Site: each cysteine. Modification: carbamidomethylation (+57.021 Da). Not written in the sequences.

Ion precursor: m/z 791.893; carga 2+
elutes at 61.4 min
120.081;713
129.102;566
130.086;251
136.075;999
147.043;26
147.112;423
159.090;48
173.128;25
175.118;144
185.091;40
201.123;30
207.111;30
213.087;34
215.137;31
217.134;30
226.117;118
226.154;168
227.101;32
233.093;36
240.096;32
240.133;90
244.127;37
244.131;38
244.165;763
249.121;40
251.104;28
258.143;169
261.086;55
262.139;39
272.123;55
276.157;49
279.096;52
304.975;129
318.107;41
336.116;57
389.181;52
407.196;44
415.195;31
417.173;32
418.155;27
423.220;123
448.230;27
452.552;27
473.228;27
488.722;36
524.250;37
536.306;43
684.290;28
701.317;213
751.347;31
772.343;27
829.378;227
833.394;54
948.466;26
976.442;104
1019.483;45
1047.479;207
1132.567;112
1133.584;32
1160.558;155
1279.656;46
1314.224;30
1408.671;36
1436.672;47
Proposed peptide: RESAAADAGFALFEK (prob. 0.99)
PTMs: none
Formula: C70H107N19O23
Share of listed intensity explained: 50%
Taxon: Mus musculus
Labelled peaks:
120.081;713 immonium F
129.102;566 y1-H2O
130.086;251 y1-NH3
136.075;999 unassigned
147.043;26 unassigned
147.112;423 y1
159.090;48 unassigned
173.128;25 unassigned
175.118;144 unassigned
185.091;40 unassigned
201.123;30 unassigned
207.111;30 unassigned
213.087;34 unassigned
215.137;31 unassigned
217.134;30 unassigned
226.117;118 unassigned
226.154;168 unassigned
227.101;32 unassigned
233.093;36 unassigned
240.096;32 unassigned
240.133;90 unassigned
244.127;37 unassigned
244.131;38 unassigned
244.165;763 unassigned
249.121;40 unassigned
251.104;28 unassigned
258.143;169 y2-H2O
261.086;55 unassigned
262.139;39 unassigned
272.123;55 unassigned
276.157;49 y2
279.096;52 unassigned
304.975;129 unassigned
318.107;41 unassigned
336.116;57 unassigned
389.181;52 unassigned
407.196;44 unassigned
415.195;31 b9++
417.173;32 unassigned
418.155;27 unassigned
423.220;123 y3
448.230;27 unassigned
452.552;27 unassigned
473.228;27 unassigned
488.722;36 b10++
524.250;37 b11++
536.306;43 y4
684.290;28 b7-NH3
701.317;213 b7
751.347;31 unassigned
772.343;27 b8
829.378;227 b9
833.394;54 unassigned
948.466;26 unassigned
976.442;104 b10
1019.483;45 a11
1047.479;207 b11
1132.567;112 a12
1133.584;32 unassigned
1160.558;155 b12
1279.656;46 unassigned
1314.224;30 unassigned
1408.671;36 y14-H2O
1436.672;47 b14

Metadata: The sample analysed here came from Mus musculus. Sample details: material: male germ cells; fraction: fraction 2. The peptides come from proteins digested with trypsin. The fragmentation method was HCD, and the measurements were made on Q Exactive HF.